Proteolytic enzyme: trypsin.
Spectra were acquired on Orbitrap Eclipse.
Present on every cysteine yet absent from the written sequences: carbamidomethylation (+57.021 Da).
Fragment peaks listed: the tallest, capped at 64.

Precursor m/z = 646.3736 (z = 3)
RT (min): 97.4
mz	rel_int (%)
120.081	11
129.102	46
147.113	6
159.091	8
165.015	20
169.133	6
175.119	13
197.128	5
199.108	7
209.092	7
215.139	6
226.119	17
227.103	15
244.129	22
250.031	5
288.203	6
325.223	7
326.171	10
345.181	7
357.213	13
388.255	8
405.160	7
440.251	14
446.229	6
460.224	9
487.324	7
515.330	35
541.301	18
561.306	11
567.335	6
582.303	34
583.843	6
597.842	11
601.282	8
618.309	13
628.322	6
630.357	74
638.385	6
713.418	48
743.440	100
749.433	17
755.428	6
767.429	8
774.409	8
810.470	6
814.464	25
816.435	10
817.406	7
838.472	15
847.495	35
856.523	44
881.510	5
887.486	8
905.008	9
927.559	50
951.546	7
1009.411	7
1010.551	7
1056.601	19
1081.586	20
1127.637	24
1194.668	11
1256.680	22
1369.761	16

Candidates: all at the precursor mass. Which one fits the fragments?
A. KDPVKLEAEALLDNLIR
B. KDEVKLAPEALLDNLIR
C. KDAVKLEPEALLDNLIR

Select A (KDPVKLEAEALLDNLIR). b and y ion matches: 23 for A, 19 for B and 17 for C.

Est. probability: 99%
Annotated peaks:
ion	m/z
internal PV-28	169.133
y1	175.119
internal PV	197.128
b2-18	226.119
b2-17	227.103
b2	244.129
y2	288.203
internal PVK	325.223
b4	440.251
y4	515.330
b10^2+	541.301
b11^2+	597.842
y5	630.357
internal PVKLEA	638.385
y6	743.440
y13^2+	749.433
b7	810.470
y15^2+	847.495
y7	856.523
b8	881.510
y16^2+	905.008
y8	927.559
b9	1010.551
y9	1056.601
b10	1081.586
y10	1127.637
b11	1194.668
y11	1256.680
y12	1369.761